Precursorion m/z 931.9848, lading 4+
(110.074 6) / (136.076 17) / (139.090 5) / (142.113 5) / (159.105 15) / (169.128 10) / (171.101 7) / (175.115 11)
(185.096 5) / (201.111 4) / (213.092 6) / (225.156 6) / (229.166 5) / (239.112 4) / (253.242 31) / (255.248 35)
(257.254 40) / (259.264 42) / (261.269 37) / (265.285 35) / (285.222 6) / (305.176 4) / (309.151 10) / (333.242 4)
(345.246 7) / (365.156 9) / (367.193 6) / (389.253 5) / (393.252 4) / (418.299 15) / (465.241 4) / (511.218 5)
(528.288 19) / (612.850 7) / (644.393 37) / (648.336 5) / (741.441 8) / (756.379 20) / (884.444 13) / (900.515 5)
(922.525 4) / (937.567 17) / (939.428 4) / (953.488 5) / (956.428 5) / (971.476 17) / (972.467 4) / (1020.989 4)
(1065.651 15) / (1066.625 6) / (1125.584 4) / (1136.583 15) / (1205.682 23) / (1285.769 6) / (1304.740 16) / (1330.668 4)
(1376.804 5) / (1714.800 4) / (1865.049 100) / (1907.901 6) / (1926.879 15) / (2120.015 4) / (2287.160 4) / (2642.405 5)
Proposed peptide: (+304.21)-IPEPPVQASVYTVIPDSQTQEGLSGAPMPGAAGR 0.90
PTMs: a TMTpro tag on the N-terminus | Formula: C157[13C]7H263N41[15N]2O53S | Monoisotopic mass: 3723.9103 Da | Error: -0.0 ppm | Matched intensity: 28% | Bonds covered: 11 of 33 | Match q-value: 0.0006
Annotated peaks:
(110.074 6) "n/a" / (136.076 17) "imm(Y)" / (139.090 5) "n/a" / (142.113 5) "n/a" / (159.105 15) "n/a" / (169.128 10) "n/a" / (171.101 7) "n/a" / (175.115 11) "n/a"
(185.096 5) "n/a" / (201.111 4) "n/a" / (213.092 6) "n/a" / (225.156 6) "n/a" / (229.166 5) "n/a" / (239.112 4) "n/a" / (253.242 31) "n/a" / (255.248 35) "n/a"
(257.254 40) "n/a" / (259.264 42) "n/a" / (261.269 37) "n/a" / (265.285 35) "n/a" / (285.222 6) "n/a" / (305.176 4) "n/a" / (309.151 10) "n/a" / (333.242 4) "n/a"
(345.246 7) "n/a" / (365.156 9) "n/a" / (367.193 6) "n/a" / (389.253 5) "n/a" / (393.252 4) "n/a" / (418.299 15) "b1" / (465.241 4) "n/a" / (511.218 5) "n/a"
(528.288 19) "y6" / (612.850 7) "n/a" / (644.393 37) "b3" / (648.336 5) "internal-PEPPVQ" / (741.441 8) "b4" / (756.379 20) "y8" / (884.444 13) "y10" / (900.515 5) "n/a"
(922.525 4) "n/a" / (937.567 17) "b6" / (939.428 4) "n/a" / (953.488 5) "n/a" / (956.428 5) "n/a" / (971.476 17) "y11" / (972.467 4) "n/a" / (1020.989 4) "n/a"
(1065.651 15) "n/a" / (1066.625 6) "n/a" / (1125.584 4) "n/a" / (1136.583 15) "n/a" / (1205.682 23) "b9-H2O" / (1285.769 6) "n/a" / (1304.740 16) "b10-H2O" / (1330.668 4) "y27^2"
(1376.804 5) "n/a" / (1714.800 4) "y18" / (1865.049 100) "n/a" / (1907.901 6) "n/a" / (1926.879 15) "y20" / (2120.015 4) "n/a" / (2287.160 4) "n/a" / (2642.405 5) "n/a"

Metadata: The origin of the sample is Cricetulus griseus. Sample conditions: run type: fraction series; strain: CHO-K1 GS; material: cells; extract: tryptic peptides, high pH reversed-phase fraction; fraction: fraction 3. Digest: trypsin. Instrument of acquisition: timsTOF Pro.